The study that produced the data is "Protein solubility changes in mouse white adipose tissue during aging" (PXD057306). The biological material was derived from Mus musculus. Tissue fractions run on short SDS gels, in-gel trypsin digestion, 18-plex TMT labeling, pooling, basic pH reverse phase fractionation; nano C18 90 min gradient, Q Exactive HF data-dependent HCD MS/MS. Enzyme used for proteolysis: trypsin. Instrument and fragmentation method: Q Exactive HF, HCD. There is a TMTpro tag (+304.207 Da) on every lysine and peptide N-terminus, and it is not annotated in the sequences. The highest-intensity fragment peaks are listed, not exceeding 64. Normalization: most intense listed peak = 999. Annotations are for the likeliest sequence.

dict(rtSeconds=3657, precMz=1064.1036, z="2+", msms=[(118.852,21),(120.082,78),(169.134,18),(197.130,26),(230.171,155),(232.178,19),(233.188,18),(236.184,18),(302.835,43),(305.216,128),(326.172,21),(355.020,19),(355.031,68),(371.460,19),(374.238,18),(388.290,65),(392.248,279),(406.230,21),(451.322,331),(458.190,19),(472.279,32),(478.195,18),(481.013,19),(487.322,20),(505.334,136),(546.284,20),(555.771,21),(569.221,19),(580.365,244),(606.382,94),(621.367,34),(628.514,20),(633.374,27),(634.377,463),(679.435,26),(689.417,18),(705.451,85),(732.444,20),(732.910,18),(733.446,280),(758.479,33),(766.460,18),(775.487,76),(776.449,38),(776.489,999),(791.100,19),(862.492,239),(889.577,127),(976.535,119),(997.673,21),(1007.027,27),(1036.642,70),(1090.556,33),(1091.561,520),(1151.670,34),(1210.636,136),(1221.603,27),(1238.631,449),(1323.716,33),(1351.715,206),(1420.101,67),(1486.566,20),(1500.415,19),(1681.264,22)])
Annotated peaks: imm F = 120.082, int PV-CO = 169.134, int PV = 197.130, tag ion = 305.216, int PVE = 326.172, b1 = 392.248, y1 = 451.322, int VEND = 458.190, b2-H2O = 487.322, b2 = 505.334, y2 = 580.365, a3 = 606.382, b3 = 634.377, y3 = 679.435, a4 = 705.451, b4 = 733.446, y4-H2O = 758.479, y4 = 776.489, b5 = 862.492, y5 = 889.577, b6 = 976.535, y6 = 1036.642, b7 = 1091.561, y7 = 1151.670, a8 = 1210.636, b8-NH3 = 1221.603, b8 = 1238.631, a9 = 1323.716, b9 = 1351.715
Best hit: SIEVENDFLPVEK
Match probability: 0.99
Other candidates: -
PTMs: only the fixed ones
Monoisotopic mass: 2126.1756 Da
Error: +8.0 ppm
Backbone bonds with an ion: 12 of 12
Protein match: SH3 domain-containing kinase-binding protein 1 (Sh3kbp1, Q8R550)
Position in protein: 274-286
Taxon: Mus musculus
Measured neutral mass: 2126.193 Da
Residues whose order the peaks leave open: none